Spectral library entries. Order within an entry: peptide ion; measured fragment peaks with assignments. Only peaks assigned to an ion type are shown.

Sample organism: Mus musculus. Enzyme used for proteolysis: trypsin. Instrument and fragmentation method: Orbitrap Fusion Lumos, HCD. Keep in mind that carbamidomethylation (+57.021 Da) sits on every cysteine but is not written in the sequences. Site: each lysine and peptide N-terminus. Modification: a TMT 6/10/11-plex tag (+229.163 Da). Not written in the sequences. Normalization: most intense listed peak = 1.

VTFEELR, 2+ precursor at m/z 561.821
120.081:0.122 (imm F)
158.092:0.193 (y(1)-NH3)
175.119:0.638 (y(1))
221.128:0.069 (internal TF-CO)
230.170:0.623 (tag ion)
249.123:0.091 (internal TF)
259.092:0.053 (internal EE)
271.177:0.174 (y(2)-NH3)
277.118:0.051 (internal FE)
288.203:0.881 (y(2))
301.244:0.240 (a(1))
329.239:0.302 (b(1))
378.166:0.069 (internal TFE)
406.161:0.044 (internal FEE)
412.276:0.040 (b(2)-H2O)
417.246:0.185 (y(3))
430.286:0.284 (b(2))
507.208:0.062 (internal TFEE)
546.288:0.045 (y(4))
549.360:0.101 (a(3))
552.816:0.044 (parent-H2O++)
559.344:0.060 (b(3)-H2O)
577.355:0.384 (b(3))
678.402:0.227 (a(4))
693.356:0.113 (y(5))
706.397:0.897 (b(4))
794.403:0.462 (y(6))
807.444:0.331 (a(5))
817.428:0.042 (b(5)-H2O)
835.439:1.000 (b(5))
920.527:0.038 (a(6))
948.522:0.069 (b(6))
Reliability: 99%

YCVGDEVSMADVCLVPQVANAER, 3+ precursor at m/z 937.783
133.043:0.044 (imm C(cam))
175.119:0.095 (y(1))
187.108:0.034 (internal VS)
191.085:0.060 (internal SM-CO)
198.124:0.025 (internal PQ-CO)
219.080:0.066 (internal SM)
226.119:0.159 (internal PQ)
230.170:0.051 (tag ion)
245.077:0.029 (internal DE)
246.127:0.088 (internal CL-CO)
274.122:0.042 (internal CL)
318.112:0.056 (internal MAD)
325.187:0.083 (internal VPQ)
373.191:0.035 (internal VCL)
375.134:0.023 (internal DVC)
375.199:0.029 (y(3))
393.234:0.054 (b(1))
396.225:0.040 (internal PQVA)
405.144:0.069 (internal SMAD)
442.734:0.029 (y(8)++)
489.242:0.043 (y(4))
553.265:0.118 (b(2))
560.279:0.079 (y(5))
624.338:0.038 (a(3))
652.333:0.147 (b(3))
659.348:0.080 (y(6))
709.355:0.083 (b(4))
770.380:0.028 (y(7)-NH3)
787.406:0.042 (y(7))
824.381:0.351 (b(5))
867.434:0.061 (y(8)-NH3)
884.459:1.000 (y(8))
925.428:0.050 (a(6))
953.424:0.491 (b(6))
983.527:0.171 (y(9))
1024.497:0.041 (a(7))
1052.492:0.276 (b(7))
1096.611:0.101 (y(10))
1111.529:0.026 (a(8))
1121.513:0.248 (b(8)-H2O)
1139.524:0.204 (b(8))
1252.554:0.029 (b(9)-H2O)
1253.559:0.030 (b(9)-H2O M+1)
1256.642:0.141 (y(11))
1257.645:0.163 (y(11) M+1)
1270.564:0.038 (b(9))
1271.567:0.052 (b(9) M+1)
1341.602:0.037 (b(10))
1342.605:0.038 (b(10) M+1)
1355.708:0.032 (y(12))
1356.713:0.046 (y(12) M+1)
1456.628:0.112 (b(11))
1457.631:0.179 (b(11) M+1)
1470.738:0.024 (y(13))
1471.741:0.039 (y(13) M+1)
Reliability: 99%

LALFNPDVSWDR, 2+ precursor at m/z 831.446
120.081:0.060 (imm F)
158.093:0.050 (y(1)-NH3)
159.092:0.140 (imm W)
175.119:0.517 (y(1))
212.103:0.039 (internal NP)
213.087:0.110 (internal PD)
230.170:0.752 (tag ion)
246.124:0.051 (internal SW-CO)
262.119:0.054 (internal FN)
273.120:0.091 (y(2)-NH3)
274.119:0.048 (internal SW)
290.146:0.048 (y(2))
312.156:0.067 (internal PDV)
315.260:0.305 (a(1))
327.130:0.032 (internal NPD)
343.255:0.465 (b(1))
386.297:0.115 (a(2))
389.146:0.039 (internal SWD)
399.188:0.047 (internal PDVS)
414.292:0.656 (b(2))
459.199:0.069 (y(3)-NH3)
476.226:0.056 (y(3))
499.381:0.111 (a(3))
527.376:0.562 (b(3))
546.232:0.062 (y(4)-NH3)
563.258:0.129 (y(4))
644.315:0.059 (y(5)-H2O)
646.450:0.097 (a(4))
662.326:1.000 (y(5))
674.445:0.399 (b(4))
700.295:0.060 (internal PDVSWD)
760.327:0.066 (y(6)-NH3)
760.493:0.091 (a(5))
777.354:0.043 (y(6))
788.488:0.551 (b(5))
856.395:0.034 (y(7)-H2O)
857.379:0.079 (y(7)-NH3)
874.406:0.298 (y(7))
885.540:0.040 (b(6))
971.422:0.120 (y(8)-NH3)
988.449:0.156 (y(8))
1000.567:0.389 (b(7))
1099.635:0.052 (b(8))
1135.517:0.275 (y(9))
1168.657:0.037 (b(9)-H2O)
1186.666:0.053 (b(9))
1248.602:0.224 (y(10))
1319.638:0.444 (y(11))
Reliability: 99%

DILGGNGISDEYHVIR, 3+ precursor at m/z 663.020
136.076:0.042 (imm Y)
172.072:0.062 (internal GN)
175.119:0.124 (y(1))
203.066:0.035 (internal SD)
209.140:0.033 (internal HV-CO)
229.093:0.064 (internal GGN)
230.170:0.055 (tag ion)
237.135:0.040 (internal HV)
262.669:0.063 (y(4)++)
286.115:0.039 (internal GGNG)
288.203:0.093 (y(2))
301.130:0.047 (internal YH)
332.109:0.038 (internal SDE)
345.197:0.226 (b(1))
387.271:0.132 (y(3))
399.716:0.028 (y(6)-H2O++)
400.198:0.043 (internal YHV)
412.161:0.032 (internal EYH-H2O)
430.172:0.045 (internal EYH)
430.286:0.125 (a(2))
458.281:0.400 (b(2))
507.304:0.043 (y(4)-NH3)
524.330:0.204 (y(4))
543.370:0.054 (a(3))
545.199:0.031 (internal DEYH)
571.365:0.462 (b(3))
628.387:0.266 (b(4))
657.413:0.040 (a(5))
685.408:0.416 (b(5))
687.393:0.257 (y(5))
771.455:0.086 (a(6))
798.425:0.061 (y(6)-H2O)
799.450:0.299 (b(6))
816.435:0.326 (y(6))
828.477:0.085 (a(7))
838.461:0.038 (b(7)-H2O)
856.472:0.740 (b(7))
931.462:0.252 (y(7))
941.561:0.041 (a(8))
969.555:0.047 (b(8))
1000.483:0.045 (y(8)-H2O)
1001.469:0.043 (y(8)-NH3)
1018.494:1.000 (y(8))
1131.578:0.064 (y(9))
1171.612:0.042 (b(10))
1188.599:0.065 (y(10))
1300.656:0.038 (b(11))
Reliability: 99%

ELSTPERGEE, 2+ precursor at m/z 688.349
148.060:0.087 (y(1))
187.071:0.090 (internal GE)
227.102:0.104 (internal PE)
230.170:0.497 (tag ion)
259.092:0.076 (y(2)-H2O)
331.218:0.256 (a(1))
359.213:0.638 (b(1))
444.302:0.110 (a(2))
472.297:0.281 (b(2))
473.199:0.187 (y(4)-NH3)
490.226:0.315 (y(4))
521.790:0.354 (b(7)++)
541.318:0.089 (b(3)-H2O)
559.329:0.381 (b(3))
614.822:0.250 (b(9)++)
632.381:0.190 (a(4))
642.366:0.318 (b(4)-H2O)
660.376:1.000 (b(4))
679.343:0.285 (parent-H2O++)
699.294:0.210 (y(6)-NH3)
716.320:0.364 (y(6))
817.368:0.159 (y(7))
858.476:0.144 (a(6))
886.471:0.402 (b(6))
904.400:0.452 (y(8))
1017.484:0.947 (y(9))
1025.545:0.166 (b(7)-NH3)
1082.566:0.128 (b(8)-NH3)
Reliability: 99%

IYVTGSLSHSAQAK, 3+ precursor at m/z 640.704
136.076:0.161 (imm Y)
197.103:0.092 (internal SH-CO)
225.098:0.207 (internal SH)
230.170:0.816 (tag ion)
315.259:0.122 (a(1))
343.254:0.228 (b(1))
376.276:0.923 (y(1))
426.748:0.070 (y(6)-H2O++)
447.313:0.429 (y(2))
506.318:0.366 (b(2))
558.345:0.125 (y(3)-NH3)
575.371:0.367 (y(3))
585.331:0.070 (b(9)-H2O++)
594.336:0.077 (b(9)++)
605.387:0.394 (b(3))
607.834:0.160 (y(10)++)
628.846:0.124 (b(10)-H2O++)
637.851:0.133 (b(10)++)
646.409:0.537 (y(4))
664.364:0.096 (b(11)-H2O++)
706.435:0.176 (b(4))
715.427:0.069 (y(5)-H2O)
716.417:0.084 (y(5)-NH3)
733.441:1.000 (y(5))
763.455:0.307 (b(5))
822.494:0.243 (a(6))
832.478:0.238 (b(6)-H2O)
850.487:0.723 (b(6))
870.499:0.157 (y(6))
935.575:0.117 (a(7))
945.562:0.180 (b(7)-H2O)
957.532:0.148 (y(7))
963.571:0.303 (b(7))
1022.613:0.091 (a(8))
1032.593:0.348 (b(8)-H2O)
1050.604:0.671 (b(8))
Reliability: 99%